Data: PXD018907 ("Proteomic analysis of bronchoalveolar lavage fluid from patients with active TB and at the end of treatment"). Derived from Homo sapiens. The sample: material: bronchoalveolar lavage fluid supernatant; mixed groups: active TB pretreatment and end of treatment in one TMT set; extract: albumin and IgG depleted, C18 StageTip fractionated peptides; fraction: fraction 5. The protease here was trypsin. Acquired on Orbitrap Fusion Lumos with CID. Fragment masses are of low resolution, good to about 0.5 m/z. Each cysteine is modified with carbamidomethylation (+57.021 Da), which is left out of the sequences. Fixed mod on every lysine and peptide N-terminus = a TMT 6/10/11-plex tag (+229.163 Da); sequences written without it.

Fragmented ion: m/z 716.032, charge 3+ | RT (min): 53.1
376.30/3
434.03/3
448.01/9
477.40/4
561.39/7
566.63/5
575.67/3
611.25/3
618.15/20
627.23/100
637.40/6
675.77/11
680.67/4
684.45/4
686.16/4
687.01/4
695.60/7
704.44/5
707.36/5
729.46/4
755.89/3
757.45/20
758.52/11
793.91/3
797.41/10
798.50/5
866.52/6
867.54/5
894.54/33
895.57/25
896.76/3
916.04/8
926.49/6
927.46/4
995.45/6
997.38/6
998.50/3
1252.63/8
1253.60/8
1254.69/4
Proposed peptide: SPFPVHPGTAECCTK, confident, 99%
PTMs: only the fixed ones
Elemental formula: C88[13C]8H150N22[15N]2O27S2
Backbone bonds with an ion: 9 of 14
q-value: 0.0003
Protein match: Vitamin D-binding protein (GC, P02774)
Species: Homo sapiens
Neutral mass: 2145.074 Da
Order taken from the database: S1-F3, P4-V5, P7-T9
Fragment assignments: 376.30 (y1), 448.01 (b6++), 477.40 (y2), 561.39 (b3), 618.15 (y9-H2O++ or y9-NH3++), 627.23 (y9++), 637.40 (y3), 675.77 (b11++), 695.60 (y10++), 729.46 (a5), 757.45 (b5), 758.52 (b5 13C), 797.41 (y4), 798.50 (y4 13C), 866.52 (a6), 894.54 (b6), 926.49 (y5), 927.46 (y5 13C), 997.38 (y6), 998.50 (y6 13C), 1252.63 (y9)